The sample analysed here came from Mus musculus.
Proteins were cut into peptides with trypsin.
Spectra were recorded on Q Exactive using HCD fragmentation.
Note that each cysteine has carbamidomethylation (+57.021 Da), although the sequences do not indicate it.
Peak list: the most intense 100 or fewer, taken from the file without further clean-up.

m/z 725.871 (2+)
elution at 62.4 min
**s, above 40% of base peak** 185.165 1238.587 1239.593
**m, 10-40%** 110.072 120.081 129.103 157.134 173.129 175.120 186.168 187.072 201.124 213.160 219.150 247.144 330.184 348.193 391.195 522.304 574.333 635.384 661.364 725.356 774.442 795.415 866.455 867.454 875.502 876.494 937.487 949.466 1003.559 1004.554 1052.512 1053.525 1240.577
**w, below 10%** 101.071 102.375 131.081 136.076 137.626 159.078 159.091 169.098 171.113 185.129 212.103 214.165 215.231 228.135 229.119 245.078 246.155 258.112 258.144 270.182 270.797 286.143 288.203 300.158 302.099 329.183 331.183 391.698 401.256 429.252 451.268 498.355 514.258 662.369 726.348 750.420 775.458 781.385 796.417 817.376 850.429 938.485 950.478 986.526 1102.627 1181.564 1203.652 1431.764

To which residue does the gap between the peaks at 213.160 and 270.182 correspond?
Peak-to-peak difference 57.022; matches glycine (G), residue mass 57.021.

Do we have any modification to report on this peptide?
None.

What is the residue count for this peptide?
The peptide has 13 residues.

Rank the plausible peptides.
VIGEDAACIAYIR (0.99)

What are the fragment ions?
136.076,imm. Y
157.134,internal-IA-CO
159.078,internal-GE-CO
171.113,internal-IG
175.120,y1
185.129,internal-IA
185.165,a2
186.168,a2 iso1
187.072,internal-GE
213.160,b2
214.165,b2 iso1
245.078,internal-ED
270.182,b3
288.203,y2
300.158,internal-IGE
302.099,internal-GED
348.193,internal-IAY
451.268,y3
514.258,b5
522.304,y4
635.384,y5
795.415,y6
796.417,y6 iso1
866.455,y7
867.454,y7 iso1
937.487,y8
938.485,y8 iso1
1052.512,y9
1181.564,y10
1238.587,y11
1239.593,y11 iso1

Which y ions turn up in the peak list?
y1, y2, y3, y4, y5, y6, y7, y8, y9, y10 and y11.

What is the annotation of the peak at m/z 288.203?
That peak, m/z 288.203, is y2: the last 2 residues (IR), charge 1+.

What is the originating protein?
Calcium/calmodulin-dependent protein kinase type II subunit beta (Camk2b, P28652), residues 485 to 497; it is shared, with other genes numbering 1.

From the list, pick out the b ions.
b2, b3 and b5.